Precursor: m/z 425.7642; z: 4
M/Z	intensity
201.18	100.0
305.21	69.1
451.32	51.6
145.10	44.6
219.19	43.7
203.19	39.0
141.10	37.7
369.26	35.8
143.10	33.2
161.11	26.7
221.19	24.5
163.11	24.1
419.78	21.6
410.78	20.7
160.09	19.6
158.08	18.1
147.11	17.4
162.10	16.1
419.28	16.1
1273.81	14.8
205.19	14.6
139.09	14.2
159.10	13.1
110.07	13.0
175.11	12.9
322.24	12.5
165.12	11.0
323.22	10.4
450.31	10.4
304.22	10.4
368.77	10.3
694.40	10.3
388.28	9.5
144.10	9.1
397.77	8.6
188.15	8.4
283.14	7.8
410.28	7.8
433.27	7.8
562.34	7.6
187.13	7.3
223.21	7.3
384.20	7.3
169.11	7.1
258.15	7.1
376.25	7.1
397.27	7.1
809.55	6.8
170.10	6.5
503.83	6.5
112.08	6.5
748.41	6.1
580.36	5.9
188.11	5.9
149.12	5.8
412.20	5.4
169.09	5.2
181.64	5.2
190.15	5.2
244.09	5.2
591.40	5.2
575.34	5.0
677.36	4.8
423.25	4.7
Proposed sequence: (+304.21)-K(+304.21)TPANEK(+304.21)
How sure: confident
Not ruled out: -
Modifications: an iTRAQ 8-plex tag on the N-terminus, an iTRAQ 8-plex tag on K1 and an iTRAQ 8-plex tag on K7
Precursor error: -7.0 ppm
Matched intensity: 23%
Bonds covered: 5 of 6
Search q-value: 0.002
From protein: Ribosomal L1 domain-containing protein 1 (RSL1D1, O76021)
Observed mass: 1699.028 Da
Order not shown by the fragments: P3-A4
Fragment assignments: 305.21 = tag ion, 451.32 = y1, 369.26 = b1++, 419.78 = b2++, 410.78 = b2-H2O++, 694.40 = y3, 562.34 = y2-H2O, 503.83 = b4++, 748.41 = y4-NH3, 580.36 = y2, 423.25 = y5-NH3++

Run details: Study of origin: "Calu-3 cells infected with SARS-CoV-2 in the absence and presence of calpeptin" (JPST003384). This one is from Homo sapiens. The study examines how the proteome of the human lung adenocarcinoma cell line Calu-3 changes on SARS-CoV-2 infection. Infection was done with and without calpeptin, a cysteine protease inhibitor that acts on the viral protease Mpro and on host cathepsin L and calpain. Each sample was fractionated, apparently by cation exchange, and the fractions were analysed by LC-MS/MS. Sample conditions: strain: Calu-3; material: cells. Enzyme: trypsin. The mass spectrometer used for acquisition was TripleTOF 5600.